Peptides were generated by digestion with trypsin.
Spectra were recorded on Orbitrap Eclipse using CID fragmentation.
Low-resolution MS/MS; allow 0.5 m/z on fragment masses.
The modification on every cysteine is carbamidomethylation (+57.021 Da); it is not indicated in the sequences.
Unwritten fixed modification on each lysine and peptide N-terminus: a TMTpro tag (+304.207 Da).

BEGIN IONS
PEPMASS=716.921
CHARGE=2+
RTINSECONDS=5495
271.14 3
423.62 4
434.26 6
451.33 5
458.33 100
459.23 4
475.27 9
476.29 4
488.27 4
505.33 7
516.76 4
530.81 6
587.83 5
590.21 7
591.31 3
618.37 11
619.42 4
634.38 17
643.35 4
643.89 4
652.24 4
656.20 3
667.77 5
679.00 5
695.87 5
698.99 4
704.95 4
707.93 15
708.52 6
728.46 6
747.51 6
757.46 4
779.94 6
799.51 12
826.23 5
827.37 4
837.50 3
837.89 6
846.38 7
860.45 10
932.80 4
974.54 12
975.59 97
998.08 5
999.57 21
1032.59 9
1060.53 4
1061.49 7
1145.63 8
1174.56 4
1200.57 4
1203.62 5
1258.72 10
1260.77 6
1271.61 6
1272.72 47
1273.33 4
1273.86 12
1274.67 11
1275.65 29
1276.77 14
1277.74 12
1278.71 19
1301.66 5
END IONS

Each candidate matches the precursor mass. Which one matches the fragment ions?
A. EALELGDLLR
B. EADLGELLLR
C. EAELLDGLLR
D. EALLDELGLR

Select C (EAELLDGLLR).

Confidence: near certain, 99%
Explained peaks: y2-NH3 at 271.14; b1 at 434.26; y4 at 458.33; y4 13C at 459.23; b2 at 505.33; b3 at 634.38; precursor-H2O^2 at 707.93; b4 at 747.51; y7 at 799.51; b5 at 860.45; b6 at 975.59; y9 at 999.57; b7 at 1032.59; b8 at 1145.63; b9 at 1258.72